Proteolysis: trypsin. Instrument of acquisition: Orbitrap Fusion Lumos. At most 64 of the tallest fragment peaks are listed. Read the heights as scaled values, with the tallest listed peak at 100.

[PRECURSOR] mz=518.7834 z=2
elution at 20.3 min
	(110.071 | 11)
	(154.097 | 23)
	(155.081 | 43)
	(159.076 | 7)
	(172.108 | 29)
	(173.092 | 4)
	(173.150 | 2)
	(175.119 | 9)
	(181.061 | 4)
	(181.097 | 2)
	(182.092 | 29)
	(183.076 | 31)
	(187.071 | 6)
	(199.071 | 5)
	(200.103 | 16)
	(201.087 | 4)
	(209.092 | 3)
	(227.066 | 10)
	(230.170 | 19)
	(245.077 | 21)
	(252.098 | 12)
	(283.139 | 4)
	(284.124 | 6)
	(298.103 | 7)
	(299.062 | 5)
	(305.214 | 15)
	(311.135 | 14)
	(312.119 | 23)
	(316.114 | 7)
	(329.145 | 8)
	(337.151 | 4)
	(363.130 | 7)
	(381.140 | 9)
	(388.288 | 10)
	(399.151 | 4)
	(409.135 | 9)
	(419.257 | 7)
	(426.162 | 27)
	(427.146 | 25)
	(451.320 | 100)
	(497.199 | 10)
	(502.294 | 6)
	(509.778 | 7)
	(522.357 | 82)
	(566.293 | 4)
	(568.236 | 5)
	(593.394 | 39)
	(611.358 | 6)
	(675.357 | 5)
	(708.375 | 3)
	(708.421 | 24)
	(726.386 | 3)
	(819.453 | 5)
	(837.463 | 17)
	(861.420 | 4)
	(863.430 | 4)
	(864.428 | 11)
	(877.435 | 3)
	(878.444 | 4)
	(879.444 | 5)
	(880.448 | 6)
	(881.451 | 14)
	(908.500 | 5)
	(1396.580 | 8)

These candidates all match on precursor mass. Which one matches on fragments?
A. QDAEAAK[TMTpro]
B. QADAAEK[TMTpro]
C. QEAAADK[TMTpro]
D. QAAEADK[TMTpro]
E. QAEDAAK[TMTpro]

E, which is QAEDAAK[TMTpro]. Matched b and y ions: 4 for A, 4 for B, 4 for C, 4 for D and 8 for E.

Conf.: 99%
Annotated peaks: int(DA-CO) (159.076), a2 (172.108), int(AE-CO) (173.092), b2-H2O (182.092), b2-NH3 (183.076), int(DA) (187.071), b2 (200.103), int(AE) (201.087), int(ED-H2O) (227.066), int(ED) (245.077), int(AED-H2O) (298.103), cleaved tag (305.214), b3-H2O (311.135), b3-NH3 (312.119), int(AED) (316.114), b3 (329.145), b4-H2O (426.162), b4-NH3 (427.146), y1 (451.320), b5-H2O (497.199), p-H2O++ (509.778), y2 (522.357), b6-H2O (568.236), y3 (593.394), y4 (708.421), y5-H2O (819.453), y5 (837.463), y6 (908.500)